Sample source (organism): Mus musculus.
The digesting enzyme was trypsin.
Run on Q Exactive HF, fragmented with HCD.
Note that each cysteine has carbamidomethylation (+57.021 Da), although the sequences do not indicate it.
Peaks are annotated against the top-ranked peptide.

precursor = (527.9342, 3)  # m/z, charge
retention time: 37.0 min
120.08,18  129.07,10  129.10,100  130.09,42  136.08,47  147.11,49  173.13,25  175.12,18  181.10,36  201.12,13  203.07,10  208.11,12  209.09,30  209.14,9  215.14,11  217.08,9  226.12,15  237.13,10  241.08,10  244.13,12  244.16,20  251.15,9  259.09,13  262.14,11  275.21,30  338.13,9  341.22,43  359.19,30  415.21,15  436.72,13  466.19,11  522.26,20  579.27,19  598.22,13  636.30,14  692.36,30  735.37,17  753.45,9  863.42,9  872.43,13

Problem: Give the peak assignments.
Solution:
147.11  y1 +K
275.21  y2 +K
636.30  y5 +DMD
735.37  y6 +V
872.43  y7 +H
436.72  y7(2+)
226.12  b2 +QP
129.10  y1-H2O
130.09  y1-NH3
208.11  b2-H2O
209.09  b2-NH3
338.13  b3-NH3
466.19  b4-H2O
579.27  b5-H2O
692.36  b6-H2O
415.21  b7-H2O(2+)
522.26  parent-NH3(3+)
241.08  int(EE-H2O)
244.13  int(DK)
251.15  int(IH)
259.09  int(EE)

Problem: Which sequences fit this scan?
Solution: QPEEIIHVDMDKK - almost certain

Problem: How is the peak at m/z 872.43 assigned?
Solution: The peak at m/z 872.43 is assigned to y7, which represents the last 7 residues (HVDMDKK), charge 1+.

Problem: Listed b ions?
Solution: b2.

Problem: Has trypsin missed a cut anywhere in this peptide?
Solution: 1, namely after K12.